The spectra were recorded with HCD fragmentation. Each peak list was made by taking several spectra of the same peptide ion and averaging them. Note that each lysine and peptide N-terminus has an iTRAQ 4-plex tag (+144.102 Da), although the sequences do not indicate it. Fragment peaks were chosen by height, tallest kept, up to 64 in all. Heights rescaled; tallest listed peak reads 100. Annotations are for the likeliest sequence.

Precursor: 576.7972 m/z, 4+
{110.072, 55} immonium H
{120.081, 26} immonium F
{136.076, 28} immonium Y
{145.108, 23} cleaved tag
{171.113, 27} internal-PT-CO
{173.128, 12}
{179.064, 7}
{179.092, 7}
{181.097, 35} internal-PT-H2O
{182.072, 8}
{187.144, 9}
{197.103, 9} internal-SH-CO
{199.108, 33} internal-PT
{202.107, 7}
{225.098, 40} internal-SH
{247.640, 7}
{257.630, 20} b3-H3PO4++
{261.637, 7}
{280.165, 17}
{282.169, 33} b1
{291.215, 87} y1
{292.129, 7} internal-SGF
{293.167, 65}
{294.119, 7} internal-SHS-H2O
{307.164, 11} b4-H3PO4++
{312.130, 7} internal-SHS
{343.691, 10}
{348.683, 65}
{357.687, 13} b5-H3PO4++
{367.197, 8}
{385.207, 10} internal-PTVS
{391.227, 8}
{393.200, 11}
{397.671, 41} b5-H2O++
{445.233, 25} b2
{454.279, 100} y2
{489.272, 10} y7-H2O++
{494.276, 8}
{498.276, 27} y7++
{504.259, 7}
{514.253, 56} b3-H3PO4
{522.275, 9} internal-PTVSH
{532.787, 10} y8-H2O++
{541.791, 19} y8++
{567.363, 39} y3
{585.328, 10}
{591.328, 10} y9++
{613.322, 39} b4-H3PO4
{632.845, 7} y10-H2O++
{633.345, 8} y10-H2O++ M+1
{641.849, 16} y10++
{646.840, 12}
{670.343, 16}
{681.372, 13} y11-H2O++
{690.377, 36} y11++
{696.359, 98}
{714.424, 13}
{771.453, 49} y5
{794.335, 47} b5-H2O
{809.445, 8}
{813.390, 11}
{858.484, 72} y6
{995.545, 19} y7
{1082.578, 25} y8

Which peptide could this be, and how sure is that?
1. HYS(ph)VTLPTVSHSGFLYK [0.99]

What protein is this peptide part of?
Arf-GAP with Rho-GAP domain, ANK repeat and PH domain-containing protein 1 (Arap1, Q4LDD4), residues 738 to 754.

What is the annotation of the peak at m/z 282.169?
At m/z 282.169 the ion is b1, which denotes the first residue (H), charge 1+.

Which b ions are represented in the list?
b1 and b2.